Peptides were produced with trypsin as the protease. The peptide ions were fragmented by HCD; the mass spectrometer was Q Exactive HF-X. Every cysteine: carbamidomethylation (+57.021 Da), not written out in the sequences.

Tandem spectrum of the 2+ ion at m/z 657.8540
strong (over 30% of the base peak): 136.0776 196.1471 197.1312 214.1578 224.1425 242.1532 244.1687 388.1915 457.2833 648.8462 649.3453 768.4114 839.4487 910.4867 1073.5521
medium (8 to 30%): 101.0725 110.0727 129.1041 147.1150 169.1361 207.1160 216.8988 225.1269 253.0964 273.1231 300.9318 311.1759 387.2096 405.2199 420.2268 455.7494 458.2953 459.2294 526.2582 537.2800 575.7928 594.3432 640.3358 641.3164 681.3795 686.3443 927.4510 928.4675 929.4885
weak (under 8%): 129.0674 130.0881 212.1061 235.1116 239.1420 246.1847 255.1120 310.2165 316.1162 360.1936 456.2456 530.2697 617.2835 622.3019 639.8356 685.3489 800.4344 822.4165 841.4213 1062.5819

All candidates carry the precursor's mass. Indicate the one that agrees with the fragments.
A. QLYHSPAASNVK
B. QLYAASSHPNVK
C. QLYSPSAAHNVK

B, that is, QLYAASSHPNVK. Matches among the b and y ions: 9 for A, 14 for B and 8 for C.

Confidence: almost certain, 99%
Assigned peaks:
- y1, 147.1150
- y2, 246.1847
- y4, 457.2833
- y5, 594.3432
- y6, 681.3795
- y7, 768.4114
- y8, 839.4487
- y8^2, 420.2268
- y9, 910.4867
- y9^2, 455.7494
- y10, 1073.5521
- y10^2, 537.2800
- b2, 242.1532
- b3, 405.2199
- y1-18, 129.1041
- y1-17, 130.0881
- y8-17, 822.4165
- b2-18, 224.1425
- b2-17, 225.1269
- b3-18, 387.2096
- b3-17, 388.1915
- b4-17, 459.2294
- b5-17, 530.2697
- b10-18^2, 526.2582
- b11-18^2, 575.7928
- a1, 101.0725
- a2, 214.1578
- parent-18^2, 648.8462
- parent-17^2, 649.3453
- internal YA-28, 207.1160
- internal PN, 212.1061
- internal YA, 235.1116
- internal PNV, 311.1759
- imm. H, 110.0727
- imm. Y, 136.0776